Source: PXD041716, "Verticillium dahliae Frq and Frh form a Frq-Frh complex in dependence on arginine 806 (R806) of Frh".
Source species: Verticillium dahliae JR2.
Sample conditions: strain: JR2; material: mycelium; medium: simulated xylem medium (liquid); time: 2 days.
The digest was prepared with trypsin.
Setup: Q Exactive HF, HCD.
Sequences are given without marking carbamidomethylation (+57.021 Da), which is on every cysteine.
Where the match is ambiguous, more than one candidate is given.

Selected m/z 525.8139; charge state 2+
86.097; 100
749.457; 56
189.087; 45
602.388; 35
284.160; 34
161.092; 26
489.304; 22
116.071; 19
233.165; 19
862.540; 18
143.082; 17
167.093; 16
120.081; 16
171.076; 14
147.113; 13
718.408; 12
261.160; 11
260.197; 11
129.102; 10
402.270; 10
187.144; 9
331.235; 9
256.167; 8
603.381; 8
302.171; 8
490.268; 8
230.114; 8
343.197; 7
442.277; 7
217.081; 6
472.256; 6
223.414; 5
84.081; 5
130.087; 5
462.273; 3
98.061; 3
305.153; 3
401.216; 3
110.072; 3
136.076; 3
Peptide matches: {"STIFLSAALK": "almost certain, 99%"}
Elemental formula: C49H83N11O14
Monoisotopic mass: 1049.6121 Da
Mass error: +1.1 ppm
Bonds covered: 8 of 9
Neutral mass: 1049.613 Da
Residues the ladder does not order: S1-T2
Peak assignments: 86.097 [Imm-L/I]; 749.457 [y7]; 189.087 [b2]; 602.388 [y6]; 284.160 [b3-H2O]; 161.092 [a2]; 489.304 [y5]; 233.165 [internal IF-CO]; 862.540 [y8]; 143.082 [internal AA]; 120.081 [Imm-F]; 171.076 [b2-H2O]; 147.113 [y1]; 261.160 [internal IF]; 260.197 [y2]; 129.102 [y1-H2O]; 402.270 [y4]; 331.235 [y3]; 256.167 [internal AAL]; 302.171 [b3]; 230.114 [internal SAA]; 343.197 [internal LSAA]; 84.081 [Imm-K-NH3]; 130.087 [y1-NH3]